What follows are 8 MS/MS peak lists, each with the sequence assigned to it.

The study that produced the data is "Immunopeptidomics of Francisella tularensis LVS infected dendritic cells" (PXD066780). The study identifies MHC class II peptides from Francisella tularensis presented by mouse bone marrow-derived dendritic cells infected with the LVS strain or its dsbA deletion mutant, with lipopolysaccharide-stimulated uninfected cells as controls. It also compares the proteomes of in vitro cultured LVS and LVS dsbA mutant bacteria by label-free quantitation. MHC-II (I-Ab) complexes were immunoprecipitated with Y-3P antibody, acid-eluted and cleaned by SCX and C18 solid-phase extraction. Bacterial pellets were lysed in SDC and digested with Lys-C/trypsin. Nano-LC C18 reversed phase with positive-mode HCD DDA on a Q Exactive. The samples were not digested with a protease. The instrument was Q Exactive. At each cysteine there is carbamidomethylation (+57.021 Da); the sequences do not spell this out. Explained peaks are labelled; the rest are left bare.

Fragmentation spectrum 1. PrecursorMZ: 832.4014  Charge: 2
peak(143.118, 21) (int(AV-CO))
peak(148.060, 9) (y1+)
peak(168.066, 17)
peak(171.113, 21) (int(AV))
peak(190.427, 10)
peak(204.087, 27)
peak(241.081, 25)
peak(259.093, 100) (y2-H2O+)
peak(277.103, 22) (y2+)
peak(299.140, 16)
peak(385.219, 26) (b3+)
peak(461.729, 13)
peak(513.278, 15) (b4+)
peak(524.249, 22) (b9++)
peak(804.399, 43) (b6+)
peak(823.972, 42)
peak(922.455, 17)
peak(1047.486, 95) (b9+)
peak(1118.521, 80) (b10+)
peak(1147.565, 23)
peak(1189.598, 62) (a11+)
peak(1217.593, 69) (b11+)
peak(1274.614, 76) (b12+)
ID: RIDQYQGADAVGLEE [very high, 99%]
Matched intensity: 78%
Order taken from the database: R1-D3, Y5-Q6, G7-D9

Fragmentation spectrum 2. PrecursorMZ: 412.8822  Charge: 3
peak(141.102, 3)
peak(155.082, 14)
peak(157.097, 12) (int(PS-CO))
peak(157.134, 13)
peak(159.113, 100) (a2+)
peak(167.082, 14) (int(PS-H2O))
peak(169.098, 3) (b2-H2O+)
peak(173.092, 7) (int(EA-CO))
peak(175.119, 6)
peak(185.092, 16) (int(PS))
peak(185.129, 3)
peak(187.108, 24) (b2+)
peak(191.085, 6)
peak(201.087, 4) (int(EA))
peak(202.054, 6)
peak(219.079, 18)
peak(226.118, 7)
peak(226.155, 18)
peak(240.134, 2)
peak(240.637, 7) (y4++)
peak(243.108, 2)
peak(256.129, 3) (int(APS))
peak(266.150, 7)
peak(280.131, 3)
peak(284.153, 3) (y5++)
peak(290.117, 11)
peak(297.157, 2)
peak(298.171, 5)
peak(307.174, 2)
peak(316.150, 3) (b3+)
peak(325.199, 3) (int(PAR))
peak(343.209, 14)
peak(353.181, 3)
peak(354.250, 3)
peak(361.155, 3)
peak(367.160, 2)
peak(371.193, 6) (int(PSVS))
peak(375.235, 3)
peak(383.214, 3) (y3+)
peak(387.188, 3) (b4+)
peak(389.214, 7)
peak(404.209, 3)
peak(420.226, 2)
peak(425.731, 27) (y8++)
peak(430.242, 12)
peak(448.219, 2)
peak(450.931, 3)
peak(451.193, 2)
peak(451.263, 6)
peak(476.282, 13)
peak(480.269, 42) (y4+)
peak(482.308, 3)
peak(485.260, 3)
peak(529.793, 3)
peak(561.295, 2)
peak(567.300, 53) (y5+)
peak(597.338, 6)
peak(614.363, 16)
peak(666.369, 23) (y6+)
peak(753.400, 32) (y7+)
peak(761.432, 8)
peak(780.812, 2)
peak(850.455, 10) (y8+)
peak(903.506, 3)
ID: SVEAPSVSPARH [very high, 99%]
Matched intensity: 61%
Order taken from the database: S1-V2, A10-H12

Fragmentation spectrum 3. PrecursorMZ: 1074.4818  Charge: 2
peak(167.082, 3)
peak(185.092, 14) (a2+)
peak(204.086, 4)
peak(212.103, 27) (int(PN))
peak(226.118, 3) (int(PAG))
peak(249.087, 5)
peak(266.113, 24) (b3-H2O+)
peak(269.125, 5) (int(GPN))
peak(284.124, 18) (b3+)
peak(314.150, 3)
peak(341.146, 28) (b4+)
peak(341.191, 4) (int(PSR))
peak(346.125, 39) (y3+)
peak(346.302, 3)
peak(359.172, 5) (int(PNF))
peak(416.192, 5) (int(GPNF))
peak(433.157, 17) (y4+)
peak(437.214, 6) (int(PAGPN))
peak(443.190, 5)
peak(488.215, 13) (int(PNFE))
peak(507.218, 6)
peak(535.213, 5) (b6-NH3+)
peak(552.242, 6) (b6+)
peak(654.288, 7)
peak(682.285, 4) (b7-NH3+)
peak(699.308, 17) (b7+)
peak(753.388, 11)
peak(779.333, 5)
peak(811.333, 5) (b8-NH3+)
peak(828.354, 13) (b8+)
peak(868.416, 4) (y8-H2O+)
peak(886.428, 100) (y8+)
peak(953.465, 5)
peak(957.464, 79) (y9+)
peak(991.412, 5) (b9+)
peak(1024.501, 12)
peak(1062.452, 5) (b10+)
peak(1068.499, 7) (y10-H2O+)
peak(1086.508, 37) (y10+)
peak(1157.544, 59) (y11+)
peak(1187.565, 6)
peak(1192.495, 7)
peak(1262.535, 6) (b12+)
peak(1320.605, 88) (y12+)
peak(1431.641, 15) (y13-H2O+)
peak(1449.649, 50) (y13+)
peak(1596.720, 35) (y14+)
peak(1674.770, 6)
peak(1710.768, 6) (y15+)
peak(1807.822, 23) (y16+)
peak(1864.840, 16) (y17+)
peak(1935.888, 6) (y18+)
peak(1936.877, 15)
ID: DPAGPNFEYAEAPSRLSPDD [very high, 99%]
Matched intensity: 89%
Order taken from the database: D1-P2, P13-L16, P18-D20

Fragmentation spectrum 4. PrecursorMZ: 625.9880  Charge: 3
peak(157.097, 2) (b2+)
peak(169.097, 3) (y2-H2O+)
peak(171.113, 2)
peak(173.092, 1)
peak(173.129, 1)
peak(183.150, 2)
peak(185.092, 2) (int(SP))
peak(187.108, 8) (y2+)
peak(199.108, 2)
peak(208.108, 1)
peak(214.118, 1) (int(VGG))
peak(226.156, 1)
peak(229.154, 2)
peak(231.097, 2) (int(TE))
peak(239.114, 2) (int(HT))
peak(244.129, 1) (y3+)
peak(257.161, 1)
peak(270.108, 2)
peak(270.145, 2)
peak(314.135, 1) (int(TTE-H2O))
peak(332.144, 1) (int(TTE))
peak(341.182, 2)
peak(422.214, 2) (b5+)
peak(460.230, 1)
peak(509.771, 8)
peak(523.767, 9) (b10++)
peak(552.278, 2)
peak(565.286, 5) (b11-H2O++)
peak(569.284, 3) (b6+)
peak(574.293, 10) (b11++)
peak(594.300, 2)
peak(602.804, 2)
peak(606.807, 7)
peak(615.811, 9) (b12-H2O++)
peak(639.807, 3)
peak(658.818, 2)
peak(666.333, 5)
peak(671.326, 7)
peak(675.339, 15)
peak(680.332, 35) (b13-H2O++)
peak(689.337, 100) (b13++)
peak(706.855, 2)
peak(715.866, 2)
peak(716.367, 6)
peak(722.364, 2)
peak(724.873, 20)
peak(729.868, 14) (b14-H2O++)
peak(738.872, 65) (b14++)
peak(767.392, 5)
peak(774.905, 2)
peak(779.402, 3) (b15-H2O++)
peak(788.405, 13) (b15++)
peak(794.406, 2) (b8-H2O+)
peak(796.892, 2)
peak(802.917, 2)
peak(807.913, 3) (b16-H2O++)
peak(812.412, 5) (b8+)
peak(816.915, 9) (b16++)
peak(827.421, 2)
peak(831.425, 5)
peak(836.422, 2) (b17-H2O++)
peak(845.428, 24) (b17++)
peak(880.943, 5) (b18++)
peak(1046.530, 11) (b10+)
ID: VGAGHFRSPHTTEVVGGAP [very high, 99%]
Matched intensity: 74%
Order taken from the database: V1-G2, A3-H5, R7-S8, P9-H10, T12-E13

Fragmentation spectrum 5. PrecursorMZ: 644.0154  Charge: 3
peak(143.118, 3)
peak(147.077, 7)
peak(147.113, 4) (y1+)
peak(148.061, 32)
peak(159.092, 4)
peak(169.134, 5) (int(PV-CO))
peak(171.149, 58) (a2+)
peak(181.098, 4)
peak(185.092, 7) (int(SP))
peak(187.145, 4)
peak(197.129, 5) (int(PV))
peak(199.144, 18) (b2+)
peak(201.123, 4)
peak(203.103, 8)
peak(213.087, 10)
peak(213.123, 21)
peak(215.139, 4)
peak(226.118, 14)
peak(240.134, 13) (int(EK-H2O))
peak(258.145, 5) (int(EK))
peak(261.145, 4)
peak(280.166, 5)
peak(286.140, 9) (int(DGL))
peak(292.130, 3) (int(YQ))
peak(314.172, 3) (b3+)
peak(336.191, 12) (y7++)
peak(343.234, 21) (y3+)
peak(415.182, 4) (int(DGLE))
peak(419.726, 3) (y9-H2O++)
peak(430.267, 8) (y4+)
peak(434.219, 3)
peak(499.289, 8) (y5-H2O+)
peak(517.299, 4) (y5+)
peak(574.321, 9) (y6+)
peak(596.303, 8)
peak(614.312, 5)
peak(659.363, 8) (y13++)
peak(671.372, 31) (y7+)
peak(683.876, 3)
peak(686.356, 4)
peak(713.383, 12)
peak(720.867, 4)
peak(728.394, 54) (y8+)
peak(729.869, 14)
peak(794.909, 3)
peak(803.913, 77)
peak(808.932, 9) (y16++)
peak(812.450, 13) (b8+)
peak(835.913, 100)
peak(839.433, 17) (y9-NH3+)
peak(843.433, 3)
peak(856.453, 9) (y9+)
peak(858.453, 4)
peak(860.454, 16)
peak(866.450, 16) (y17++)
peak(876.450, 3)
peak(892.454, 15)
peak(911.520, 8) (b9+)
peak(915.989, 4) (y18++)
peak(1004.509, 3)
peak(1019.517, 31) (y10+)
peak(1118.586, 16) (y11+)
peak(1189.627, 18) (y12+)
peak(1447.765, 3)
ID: VVDGLEKAVYQGPGSSPVK [very high, 99%]
Matched intensity: 52%
Order taken from the database: G4-E6, P17-V18

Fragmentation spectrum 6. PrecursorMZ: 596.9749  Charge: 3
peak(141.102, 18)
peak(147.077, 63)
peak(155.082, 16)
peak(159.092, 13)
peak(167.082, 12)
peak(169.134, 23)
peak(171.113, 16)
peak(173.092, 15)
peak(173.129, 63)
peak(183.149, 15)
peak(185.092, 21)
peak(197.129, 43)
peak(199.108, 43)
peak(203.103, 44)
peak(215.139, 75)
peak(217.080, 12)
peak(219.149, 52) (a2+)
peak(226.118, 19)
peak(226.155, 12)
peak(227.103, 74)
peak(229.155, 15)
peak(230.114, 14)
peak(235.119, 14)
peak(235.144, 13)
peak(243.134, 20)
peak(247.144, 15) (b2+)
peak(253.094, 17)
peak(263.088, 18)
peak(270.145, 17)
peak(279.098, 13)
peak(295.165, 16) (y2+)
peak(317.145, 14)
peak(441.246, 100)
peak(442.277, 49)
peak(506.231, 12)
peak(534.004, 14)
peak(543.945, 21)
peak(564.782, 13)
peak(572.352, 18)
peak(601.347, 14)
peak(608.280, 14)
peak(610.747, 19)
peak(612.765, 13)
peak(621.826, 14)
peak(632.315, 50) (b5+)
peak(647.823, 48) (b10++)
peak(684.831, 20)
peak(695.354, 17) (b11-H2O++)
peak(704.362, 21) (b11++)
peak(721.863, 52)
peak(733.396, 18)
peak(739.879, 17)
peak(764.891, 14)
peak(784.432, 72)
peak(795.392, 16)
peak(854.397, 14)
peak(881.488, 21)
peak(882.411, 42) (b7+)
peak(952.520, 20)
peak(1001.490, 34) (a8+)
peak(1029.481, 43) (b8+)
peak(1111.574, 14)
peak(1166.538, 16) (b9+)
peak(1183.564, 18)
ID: FVNRDYSFHKLSYL [very high, 99%]
Matched intensity: 21%
Order taken from the database: F1-V2, N3-D5, Y6-S7, Y13-L14

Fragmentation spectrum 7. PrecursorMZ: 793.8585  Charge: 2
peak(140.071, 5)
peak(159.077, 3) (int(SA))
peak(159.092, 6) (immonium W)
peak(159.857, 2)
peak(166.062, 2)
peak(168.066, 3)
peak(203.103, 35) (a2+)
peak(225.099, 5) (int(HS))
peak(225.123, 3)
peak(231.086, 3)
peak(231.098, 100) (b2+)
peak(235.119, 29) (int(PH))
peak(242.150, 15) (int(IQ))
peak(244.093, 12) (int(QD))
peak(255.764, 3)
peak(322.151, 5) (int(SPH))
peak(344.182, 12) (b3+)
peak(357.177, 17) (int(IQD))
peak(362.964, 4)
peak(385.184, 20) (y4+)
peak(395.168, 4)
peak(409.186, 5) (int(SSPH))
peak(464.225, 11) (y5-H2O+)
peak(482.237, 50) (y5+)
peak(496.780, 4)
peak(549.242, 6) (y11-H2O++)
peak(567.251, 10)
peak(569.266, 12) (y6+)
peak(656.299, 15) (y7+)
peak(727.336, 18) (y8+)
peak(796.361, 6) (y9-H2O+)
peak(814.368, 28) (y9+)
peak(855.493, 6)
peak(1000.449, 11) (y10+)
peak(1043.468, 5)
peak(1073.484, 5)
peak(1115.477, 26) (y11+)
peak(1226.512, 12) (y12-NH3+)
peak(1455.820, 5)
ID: TEIQDWSASSPHSAA [very high, 99%]
Matched intensity: 88%
Order taken from the database: T1-E2, H12-A15

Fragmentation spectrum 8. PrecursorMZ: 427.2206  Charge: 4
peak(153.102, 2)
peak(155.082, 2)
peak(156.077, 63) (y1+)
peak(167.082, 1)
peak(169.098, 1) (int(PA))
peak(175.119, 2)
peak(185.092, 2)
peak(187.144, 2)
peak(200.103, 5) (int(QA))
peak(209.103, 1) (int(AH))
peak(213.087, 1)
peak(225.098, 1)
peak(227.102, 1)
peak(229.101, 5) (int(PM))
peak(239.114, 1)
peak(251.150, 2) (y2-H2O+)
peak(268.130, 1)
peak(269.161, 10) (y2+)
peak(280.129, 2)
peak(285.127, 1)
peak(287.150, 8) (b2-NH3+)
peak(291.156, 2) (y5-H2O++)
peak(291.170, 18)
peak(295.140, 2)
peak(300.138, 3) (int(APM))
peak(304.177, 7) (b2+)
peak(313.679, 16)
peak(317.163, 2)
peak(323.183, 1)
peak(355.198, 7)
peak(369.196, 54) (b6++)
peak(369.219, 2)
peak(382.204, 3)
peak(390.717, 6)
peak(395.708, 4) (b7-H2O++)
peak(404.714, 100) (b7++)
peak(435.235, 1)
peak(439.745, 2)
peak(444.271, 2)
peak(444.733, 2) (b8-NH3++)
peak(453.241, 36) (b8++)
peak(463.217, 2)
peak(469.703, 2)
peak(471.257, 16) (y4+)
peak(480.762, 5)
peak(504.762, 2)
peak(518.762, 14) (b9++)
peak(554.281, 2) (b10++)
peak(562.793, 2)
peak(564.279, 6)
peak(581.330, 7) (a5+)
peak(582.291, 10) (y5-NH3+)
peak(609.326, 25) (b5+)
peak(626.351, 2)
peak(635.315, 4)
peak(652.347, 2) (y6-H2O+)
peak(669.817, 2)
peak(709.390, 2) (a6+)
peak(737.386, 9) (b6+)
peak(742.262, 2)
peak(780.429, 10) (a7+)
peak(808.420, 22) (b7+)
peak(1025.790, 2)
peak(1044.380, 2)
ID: FRPAHQAPMAQTTIH [very high, 99%]
Matched intensity: 79%
Order taken from the database: F1-R2, P3-H5